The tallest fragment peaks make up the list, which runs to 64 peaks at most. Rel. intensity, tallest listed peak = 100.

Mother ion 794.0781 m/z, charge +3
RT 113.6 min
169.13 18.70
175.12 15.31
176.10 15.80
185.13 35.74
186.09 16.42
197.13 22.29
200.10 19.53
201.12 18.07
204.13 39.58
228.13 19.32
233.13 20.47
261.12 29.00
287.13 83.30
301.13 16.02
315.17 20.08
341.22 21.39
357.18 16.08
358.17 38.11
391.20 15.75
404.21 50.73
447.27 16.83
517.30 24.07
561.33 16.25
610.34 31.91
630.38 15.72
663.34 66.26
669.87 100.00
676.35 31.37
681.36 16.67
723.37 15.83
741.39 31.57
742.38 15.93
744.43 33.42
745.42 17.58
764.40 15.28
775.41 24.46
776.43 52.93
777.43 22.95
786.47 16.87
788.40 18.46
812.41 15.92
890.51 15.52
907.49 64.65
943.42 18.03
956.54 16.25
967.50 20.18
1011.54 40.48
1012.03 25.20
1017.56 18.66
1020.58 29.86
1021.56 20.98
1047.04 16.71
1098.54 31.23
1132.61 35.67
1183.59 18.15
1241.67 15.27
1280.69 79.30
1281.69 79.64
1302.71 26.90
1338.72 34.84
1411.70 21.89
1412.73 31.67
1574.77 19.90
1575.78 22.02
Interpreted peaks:
y7	786.47
y12	1241.67
y13	1338.72
y13 2+	669.87
b3	357.18
b8	943.42
a2	201.12
p-NH3 3+	788.40
Peptide matches:
* DLQNPDM[Oxidation]LVPPATDAGIIENLK, probability 0.60

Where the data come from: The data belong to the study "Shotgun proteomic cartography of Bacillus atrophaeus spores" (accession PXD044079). The sample is from Bacillus atrophaeus ATCC 9372. Shotgun proteomics was used to catalogue the proteome of Bacillus atrophaeus spores, a biological indicator used to test decontamination procedures. Four spore protein samples were analysed. Sample conditions: strain: ATCC 9372; material: spores; extract: SDS-PAGE single band, trypsin digest. Digestion protease: trypsin. The measurements were made on Q Exactive HF.